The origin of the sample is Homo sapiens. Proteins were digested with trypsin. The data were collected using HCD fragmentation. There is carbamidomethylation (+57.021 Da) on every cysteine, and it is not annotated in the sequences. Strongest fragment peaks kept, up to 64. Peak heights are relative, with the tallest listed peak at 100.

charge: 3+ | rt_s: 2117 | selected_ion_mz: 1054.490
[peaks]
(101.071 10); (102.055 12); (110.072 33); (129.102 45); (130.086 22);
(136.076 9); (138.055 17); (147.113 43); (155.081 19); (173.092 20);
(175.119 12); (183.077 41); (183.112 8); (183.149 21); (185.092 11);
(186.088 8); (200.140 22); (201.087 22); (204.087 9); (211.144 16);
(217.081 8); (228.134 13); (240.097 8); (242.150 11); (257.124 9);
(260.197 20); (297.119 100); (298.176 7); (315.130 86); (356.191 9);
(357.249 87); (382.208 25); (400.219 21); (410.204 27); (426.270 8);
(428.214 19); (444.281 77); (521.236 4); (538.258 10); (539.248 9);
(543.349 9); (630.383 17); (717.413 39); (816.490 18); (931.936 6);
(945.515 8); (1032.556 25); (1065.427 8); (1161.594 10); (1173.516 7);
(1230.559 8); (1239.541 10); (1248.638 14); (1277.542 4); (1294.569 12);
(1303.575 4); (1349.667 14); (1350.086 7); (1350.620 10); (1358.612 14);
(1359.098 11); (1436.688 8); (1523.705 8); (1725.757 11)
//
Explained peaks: {"147.113": "y1", "260.197": "y2", "357.249": "y3", "444.281": "y4", "543.349": "y5", "630.383": "y6", "717.413": "y7", "816.490": "y8", "1032.556": "y10", "1161.594": "y11", "1248.638": "y12", "1349.667": "y13", "931.936": "y18²⁺", "201.087": "b2", "315.130": "b3", "428.214": "b4", "1359.098": "b25²⁺", "129.102": "y1-H2O", "130.086": "y1-NH3", "426.270": "y4-H2O", "1230.559": "y23-NH3²⁺", "1358.612": "y25-NH3²⁺", "183.077": "b2-H2O", "297.119": "b3-H2O", "410.204": "b4-H2O", "538.258": "b5-H2O", "539.248": "b5-NH3", "1350.086": "b25-H2O²⁺", "102.055": "a1", "173.092": "a2", "400.219": "a4", "183.149": "PL-CO internal", "185.092": "SP internal", "186.088": "AN internal", "200.140": "NL-CO internal", "211.144": "PL internal", "217.081": "SE internal", "228.134": "NL internal", "242.150": "LQ internal", "257.124": "QQ internal", "298.176": "SPL internal", "356.191": "NLQ internal", "101.071": "imm Q", "110.072": "imm H"}
Candidate sequences:
1) EANLQQNEEKNHSDSSTSESEVSSVSPLK isolated at M+1 60%
2) EANLQQNEEKN[+0.9840]HSDSSTSESEVSSVSPLK 15%
3) EANLQQN[+0.9840]EEKNHSDSSTSESEVSSVSPLK 10%
Source protein: Serine/threonine-protein phosphatase 4 regulatory subunit 2 (PPP4R2, Q9NY27)